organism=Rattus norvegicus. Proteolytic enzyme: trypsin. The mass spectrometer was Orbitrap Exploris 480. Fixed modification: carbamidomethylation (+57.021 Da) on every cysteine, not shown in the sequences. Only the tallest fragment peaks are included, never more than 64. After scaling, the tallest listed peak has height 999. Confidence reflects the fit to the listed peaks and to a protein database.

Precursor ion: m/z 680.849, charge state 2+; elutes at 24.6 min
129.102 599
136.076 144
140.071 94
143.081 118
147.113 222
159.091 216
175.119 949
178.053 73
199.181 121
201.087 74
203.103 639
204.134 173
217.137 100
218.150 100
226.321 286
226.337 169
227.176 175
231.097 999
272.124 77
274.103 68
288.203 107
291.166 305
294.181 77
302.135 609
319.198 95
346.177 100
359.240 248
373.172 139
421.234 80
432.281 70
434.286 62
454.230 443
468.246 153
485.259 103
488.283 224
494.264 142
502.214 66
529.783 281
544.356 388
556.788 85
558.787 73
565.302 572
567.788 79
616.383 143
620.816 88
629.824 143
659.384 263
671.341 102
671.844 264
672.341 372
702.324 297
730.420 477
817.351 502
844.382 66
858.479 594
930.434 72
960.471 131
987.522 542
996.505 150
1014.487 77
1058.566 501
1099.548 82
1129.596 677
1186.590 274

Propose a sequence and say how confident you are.
* LMRDADDLQKR (prob. 0.90)

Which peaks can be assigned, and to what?
175.119	y1
544.356	y4
659.384	y5
960.471	y8
558.787	y9^2
702.324	b6
817.351	b7
930.434	b8
1186.590	b10
1099.548	y9-NH3
217.137	a2
671.844	parent-H2O^2
672.341	parent-NH3^2

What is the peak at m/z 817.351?
m/z 817.351 is b7: the first 7 residues (LMRDADD), charge 1+.

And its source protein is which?
Apolipoprotein E (Apoe, P02650), residues 158 to 168; the same sequence is also encoded elsewhere (other genes: 1).

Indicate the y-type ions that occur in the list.
y1, y4, y5, y8 and y9.